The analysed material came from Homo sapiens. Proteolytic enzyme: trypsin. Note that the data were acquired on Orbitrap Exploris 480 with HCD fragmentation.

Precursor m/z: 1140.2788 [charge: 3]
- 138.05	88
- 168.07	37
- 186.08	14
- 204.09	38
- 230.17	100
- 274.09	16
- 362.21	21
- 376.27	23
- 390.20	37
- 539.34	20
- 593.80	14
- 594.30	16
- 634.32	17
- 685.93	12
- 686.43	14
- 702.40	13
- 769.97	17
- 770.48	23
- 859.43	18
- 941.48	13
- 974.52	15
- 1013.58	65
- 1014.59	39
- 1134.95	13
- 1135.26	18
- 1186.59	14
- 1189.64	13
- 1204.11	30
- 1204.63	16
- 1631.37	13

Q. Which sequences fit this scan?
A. (+229.16)-C(+57.02)PFPSRPDNGFVNYPAK(+229.16)PTLYYK(+229.16), 99%

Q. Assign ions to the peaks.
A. {"y1": 376.27, "y2": 539.34, "y3": 702.40, "y6": 1013.58, "y7++": 685.93, "y9++": 769.97, "b1": 390.20, "b3": 634.32, "b6": 974.52, "b8": 1186.59, "b8++": 593.80, "b13++": 859.43, "a1": 362.21, "intact tag": 230.17, "b8++ isotope": 594.30, "y7++ isotope": 686.43, "y9++ isotope": 770.48}

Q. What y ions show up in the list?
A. y1, y2, y3, y6, y7 and y9.

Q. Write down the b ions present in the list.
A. b1, b3, b6, b8 and b13.

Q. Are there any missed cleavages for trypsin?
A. It has none.

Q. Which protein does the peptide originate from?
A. Beta-2-glycoprotein 1 (APOH, P02749), residues 205 to 227.